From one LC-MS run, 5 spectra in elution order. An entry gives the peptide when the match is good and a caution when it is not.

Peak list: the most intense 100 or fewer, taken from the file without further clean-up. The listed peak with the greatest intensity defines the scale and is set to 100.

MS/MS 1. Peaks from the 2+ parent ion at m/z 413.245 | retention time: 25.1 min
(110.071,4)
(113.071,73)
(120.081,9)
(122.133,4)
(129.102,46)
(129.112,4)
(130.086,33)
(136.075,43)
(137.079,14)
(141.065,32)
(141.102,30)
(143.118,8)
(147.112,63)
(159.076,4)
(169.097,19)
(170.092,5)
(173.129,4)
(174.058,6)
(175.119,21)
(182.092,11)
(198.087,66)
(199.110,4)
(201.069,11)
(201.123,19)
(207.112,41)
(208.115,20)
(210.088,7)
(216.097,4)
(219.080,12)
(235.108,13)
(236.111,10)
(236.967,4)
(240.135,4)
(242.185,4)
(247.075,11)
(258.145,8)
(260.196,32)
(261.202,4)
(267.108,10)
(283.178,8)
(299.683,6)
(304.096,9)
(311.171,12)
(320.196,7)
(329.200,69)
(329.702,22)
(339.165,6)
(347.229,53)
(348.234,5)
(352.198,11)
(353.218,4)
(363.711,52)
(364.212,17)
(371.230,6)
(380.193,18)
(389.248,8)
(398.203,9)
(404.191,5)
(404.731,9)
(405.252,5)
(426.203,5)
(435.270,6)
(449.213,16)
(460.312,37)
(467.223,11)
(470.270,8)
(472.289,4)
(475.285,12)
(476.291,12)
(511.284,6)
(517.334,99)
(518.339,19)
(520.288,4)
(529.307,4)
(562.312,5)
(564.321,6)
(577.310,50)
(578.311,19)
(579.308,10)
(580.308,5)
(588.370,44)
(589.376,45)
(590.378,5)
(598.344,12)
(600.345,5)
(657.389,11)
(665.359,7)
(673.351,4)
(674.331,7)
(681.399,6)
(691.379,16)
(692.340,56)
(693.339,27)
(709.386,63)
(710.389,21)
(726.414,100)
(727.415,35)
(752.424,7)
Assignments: nothing assigned
ID: not identified

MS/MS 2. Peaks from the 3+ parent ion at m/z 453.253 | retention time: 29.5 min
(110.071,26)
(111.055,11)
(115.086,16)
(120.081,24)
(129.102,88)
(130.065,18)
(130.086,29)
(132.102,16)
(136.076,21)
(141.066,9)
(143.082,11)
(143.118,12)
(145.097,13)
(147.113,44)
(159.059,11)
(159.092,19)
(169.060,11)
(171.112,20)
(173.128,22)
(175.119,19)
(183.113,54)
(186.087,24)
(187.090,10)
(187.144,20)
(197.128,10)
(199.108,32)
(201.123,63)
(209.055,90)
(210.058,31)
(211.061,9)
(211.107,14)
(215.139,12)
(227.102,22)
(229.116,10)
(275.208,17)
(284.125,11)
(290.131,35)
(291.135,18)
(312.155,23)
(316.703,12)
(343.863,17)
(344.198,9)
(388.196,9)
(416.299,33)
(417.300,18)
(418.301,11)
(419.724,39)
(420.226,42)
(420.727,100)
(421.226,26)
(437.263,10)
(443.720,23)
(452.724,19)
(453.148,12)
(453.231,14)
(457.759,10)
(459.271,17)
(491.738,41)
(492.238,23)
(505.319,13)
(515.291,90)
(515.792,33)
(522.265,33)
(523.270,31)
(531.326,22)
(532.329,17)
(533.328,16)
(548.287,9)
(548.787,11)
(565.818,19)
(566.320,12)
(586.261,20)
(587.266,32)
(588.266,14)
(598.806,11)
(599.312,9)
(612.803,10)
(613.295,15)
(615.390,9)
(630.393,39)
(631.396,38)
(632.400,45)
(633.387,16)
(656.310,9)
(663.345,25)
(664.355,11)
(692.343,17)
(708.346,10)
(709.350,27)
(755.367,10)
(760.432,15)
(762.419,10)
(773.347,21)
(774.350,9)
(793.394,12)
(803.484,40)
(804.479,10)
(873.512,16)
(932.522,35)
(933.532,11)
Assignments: nothing assigned
ID: no confident match

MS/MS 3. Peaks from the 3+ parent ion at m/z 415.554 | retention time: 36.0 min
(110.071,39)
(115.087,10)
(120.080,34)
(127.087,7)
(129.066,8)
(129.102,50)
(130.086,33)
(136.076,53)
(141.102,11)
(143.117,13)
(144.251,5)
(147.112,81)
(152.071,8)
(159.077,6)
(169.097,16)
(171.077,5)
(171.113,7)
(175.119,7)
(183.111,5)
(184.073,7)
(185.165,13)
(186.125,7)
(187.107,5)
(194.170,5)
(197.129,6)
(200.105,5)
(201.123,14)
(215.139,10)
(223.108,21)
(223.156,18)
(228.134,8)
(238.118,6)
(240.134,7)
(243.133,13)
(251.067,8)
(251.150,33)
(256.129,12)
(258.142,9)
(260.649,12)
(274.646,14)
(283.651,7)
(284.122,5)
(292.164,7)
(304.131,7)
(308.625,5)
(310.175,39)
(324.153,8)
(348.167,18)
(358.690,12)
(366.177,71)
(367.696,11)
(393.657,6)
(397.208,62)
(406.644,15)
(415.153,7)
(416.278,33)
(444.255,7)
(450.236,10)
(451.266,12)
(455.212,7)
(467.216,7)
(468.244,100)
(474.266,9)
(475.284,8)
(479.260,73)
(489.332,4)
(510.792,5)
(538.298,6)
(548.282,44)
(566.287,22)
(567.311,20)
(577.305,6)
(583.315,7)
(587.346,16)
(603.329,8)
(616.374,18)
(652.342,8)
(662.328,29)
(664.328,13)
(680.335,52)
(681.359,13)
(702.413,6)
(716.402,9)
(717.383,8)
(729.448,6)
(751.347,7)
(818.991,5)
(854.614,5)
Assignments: nothing assigned
ID: no confident match

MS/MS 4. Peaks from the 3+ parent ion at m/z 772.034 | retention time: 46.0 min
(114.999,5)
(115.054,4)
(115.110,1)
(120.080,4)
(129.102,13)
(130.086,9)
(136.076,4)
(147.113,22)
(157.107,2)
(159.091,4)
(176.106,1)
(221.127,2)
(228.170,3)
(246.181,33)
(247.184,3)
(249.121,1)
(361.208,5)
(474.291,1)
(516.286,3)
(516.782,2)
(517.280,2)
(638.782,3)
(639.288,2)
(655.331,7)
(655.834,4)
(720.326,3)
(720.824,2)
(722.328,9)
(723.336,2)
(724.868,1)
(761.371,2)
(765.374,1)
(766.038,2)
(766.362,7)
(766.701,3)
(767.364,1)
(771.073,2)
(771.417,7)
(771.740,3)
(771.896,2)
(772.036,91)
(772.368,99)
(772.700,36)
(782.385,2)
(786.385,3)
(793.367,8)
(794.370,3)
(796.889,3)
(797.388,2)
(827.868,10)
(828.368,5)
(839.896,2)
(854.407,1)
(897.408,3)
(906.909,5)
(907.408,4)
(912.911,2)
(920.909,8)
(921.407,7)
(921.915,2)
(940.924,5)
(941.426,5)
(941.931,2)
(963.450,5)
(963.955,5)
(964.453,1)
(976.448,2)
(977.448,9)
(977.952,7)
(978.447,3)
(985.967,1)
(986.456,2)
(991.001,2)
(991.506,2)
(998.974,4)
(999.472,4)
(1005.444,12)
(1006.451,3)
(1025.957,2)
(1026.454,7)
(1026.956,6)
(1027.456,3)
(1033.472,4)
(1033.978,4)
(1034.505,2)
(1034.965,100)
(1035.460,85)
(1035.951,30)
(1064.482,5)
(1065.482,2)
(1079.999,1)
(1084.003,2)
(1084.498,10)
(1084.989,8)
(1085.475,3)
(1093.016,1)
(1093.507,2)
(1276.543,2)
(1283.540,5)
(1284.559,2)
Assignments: nothing assigned
ID: unassigned

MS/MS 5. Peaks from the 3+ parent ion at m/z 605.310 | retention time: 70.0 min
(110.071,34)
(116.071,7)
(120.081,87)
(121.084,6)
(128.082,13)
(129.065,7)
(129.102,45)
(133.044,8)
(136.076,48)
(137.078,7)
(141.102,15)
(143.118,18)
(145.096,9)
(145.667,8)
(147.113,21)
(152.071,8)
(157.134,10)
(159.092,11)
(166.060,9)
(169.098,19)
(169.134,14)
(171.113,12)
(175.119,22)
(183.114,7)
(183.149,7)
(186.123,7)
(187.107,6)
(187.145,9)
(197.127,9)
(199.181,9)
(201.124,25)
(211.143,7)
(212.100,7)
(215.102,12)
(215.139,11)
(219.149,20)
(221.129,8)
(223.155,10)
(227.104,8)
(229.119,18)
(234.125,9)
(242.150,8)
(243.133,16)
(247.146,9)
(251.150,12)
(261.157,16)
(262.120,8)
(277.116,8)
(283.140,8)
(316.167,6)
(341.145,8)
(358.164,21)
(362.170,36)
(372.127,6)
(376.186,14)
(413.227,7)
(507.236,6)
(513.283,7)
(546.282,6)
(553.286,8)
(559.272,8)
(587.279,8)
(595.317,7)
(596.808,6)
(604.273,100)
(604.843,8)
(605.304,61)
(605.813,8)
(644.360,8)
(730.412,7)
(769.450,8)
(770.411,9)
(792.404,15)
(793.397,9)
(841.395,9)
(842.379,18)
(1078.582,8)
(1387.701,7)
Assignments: nothing assigned
ID: unassigned

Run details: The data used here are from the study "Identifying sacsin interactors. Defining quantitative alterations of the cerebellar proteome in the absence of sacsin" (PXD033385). Organisms in this study: Homo sapiens and Mus musculus. Mouse cerebellum lysed in 8 M urea, in-solution trypsin digestion, label-free nLC-ESI-MS/MS on Orbitrap Exploris 480; sacsin immunoprecipitation eluates from differentiated SH-SY5Y cells analysed on Q Exactive HF. The sample: strain: C57BL/6; material: cerebellum; genotype: wild type; extract: whole tissue lysate (8 M urea); method: Orbitrap Exploris 480. Protease: trypsin. The experiment used HCD for fragmentation.